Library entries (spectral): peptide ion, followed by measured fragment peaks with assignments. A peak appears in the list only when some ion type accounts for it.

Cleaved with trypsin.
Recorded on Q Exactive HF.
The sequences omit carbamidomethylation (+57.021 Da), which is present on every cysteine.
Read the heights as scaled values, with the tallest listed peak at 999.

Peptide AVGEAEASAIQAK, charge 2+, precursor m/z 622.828
86.097	409	Imm-L/I
102.055	72	Imm-E
129.102	378	y(1)-H2O
130.087	170	y(1)-NH3
143.118	999	a(2)
147.113	327	y(1)
157.097	42	internal-VG
159.076	54	internal-AS
171.113	324	b(2)
187.071	244	internal-GE
201.087	210	internal-EA
218.150	310	y(2)
228.134	203	b(3)
242.149	49	internal-IQ
258.107	163	internal-GEA
272.125	72	internal-AEA
328.196	67	y(3)-H2O
329.184	97	y(3)-NH3
346.208	162	y(3)
459.291	56	y(4)
617.359	198	y(6)
688.395	308	y(7)
817.435	173	y(8)
888.473	185	y(9)
1074.538	173	y(11)
Confidence in the match: very strong

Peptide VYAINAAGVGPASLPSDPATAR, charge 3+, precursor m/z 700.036
155.081	48	internal-GP
157.097	27	internal-GV
169.097	43	internal-PA
175.118	48	y(1)
185.092	25	internal-PS
201.123	20	internal-SL
226.118	42	internal-GPA
228.134	27	internal-IN
235.109	23	internal-YA
235.144	116	a(2)
238.118	114	internal-PAS-H2O
256.129	33	internal-PAS
257.124	20	internal-NAA
263.138	129	b(2)
282.109	24	internal-PSD-H2O
285.155	18	internal-AGVG
299.170	36	internal-AIN
300.119	53	internal-PSD
313.149	24	internal-GPAS
314.146	30	internal-NAAG
330.175	17	y(3)-NH3
334.175	107	b(3)
370.209	18	internal-AINA
407.706	109	y(8)²⁺
497.283	17	y(5)-H2O
498.265	52	y(5)-NH3
515.293	999	y(5)
615.311	19	b(6)-NH3
630.313	63	y(6)
632.339	30	b(6)
703.375	21	b(7)
717.350	84	y(7)
743.372	35	b(8)-NH3
760.397	55	b(8)
796.395	19	y(8)-H2O
814.404	767	y(8)
842.446	22	b(9)-NH3
859.468	37	b(9)
899.462	23	b(10)-NH3
916.486	56	b(10)
927.488	41	y(9)
1014.518	51	y(10)
1085.559	17	y(11)
1182.612	20	y(12)
1239.624	28	y(13)
Confidence in the match: very strong

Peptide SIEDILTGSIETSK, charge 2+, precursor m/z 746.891
129.102	122	y(1)-H2O
130.086	54	y(1)-NH3
147.113	146	y(1)
173.128	999	a(2)
201.123	513	b(2)
215.138	56	internal-LT
216.135	21	y(2)-H2O
217.081	25	internal-ED-CO
227.065	22	internal-ED-H2O
229.118	44	internal-DI
234.145	76	y(2)
243.133	53	internal-IE
245.076	160	internal-ED
312.155	58	b(3)-H2O
330.167	99	b(3)
335.192	193	y(3)
358.160	121	internal-IED
359.193	19	internal-LTGS
427.183	132	b(4)-H2O
443.248	18	internal-DILT
445.192	328	b(4)
446.220	53	y(4)-H2O
464.232	143	y(4)
530.283	76	a(5)
540.266	53	b(5)-H2O
558.274	46	b(5)
577.319	52	y(5)
664.352	65	y(6)
703.364	26	y(13)²⁺
721.370	284	y(7)
804.406	47	y(8)-H2O
822.419	381	y(8)
917.489	69	y(9)-H2O
935.502	380	y(9)
1048.588	62	y(10)
1163.617	79	y(11)
1274.647	27	y(12)-H2O
1292.648	80	y(12)
Confidence in the match: very strong

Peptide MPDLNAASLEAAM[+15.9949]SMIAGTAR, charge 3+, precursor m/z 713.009
158.093	83	y(1)-NH3
175.119	278	y(1)
219.079	73	internal-AM[+15.9949]
228.133	71	internal-LN
235.074	116	internal-M[+15.9949]S
246.156	82	y(2)
326.169	76	internal-PDL
404.225	617	y(4)
440.211	111	internal-PDLN
475.263	999	y(5)
511.246	100	internal-PDLNA
571.253	69	b(5)
588.344	918	y(6)
695.326	98	b(7)-H2O
719.380	421	y(7)
782.346	302	b(8)-H2O
800.363	145	b(8)
806.417	859	y(8)
889.451	470	y(9)-CH4SO
896.420	118	b(9)-NH3
913.439	224	b(9)
953.448	117	y(9)
1024.493	102	y(10)
1042.486	246	b(10)
1095.515	125	y(11)
1113.520	64	b(11)
Confidence in the match: very strong

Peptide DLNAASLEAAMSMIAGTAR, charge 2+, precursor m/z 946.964
175.118	215	y(1)
201.123	519	a(2)
229.117	206	b(2)
343.159	289	b(3)
414.196	234	b(4)
806.413	348	y(8)
937.458	519	y(9)
1008.486	785	y(10)
1079.530	883	y(11)
1208.571	904	y(12)
1321.644	587	y(13)
1408.671	999	y(14)
1479.708	249	y(15)
Confidence in the match: very strong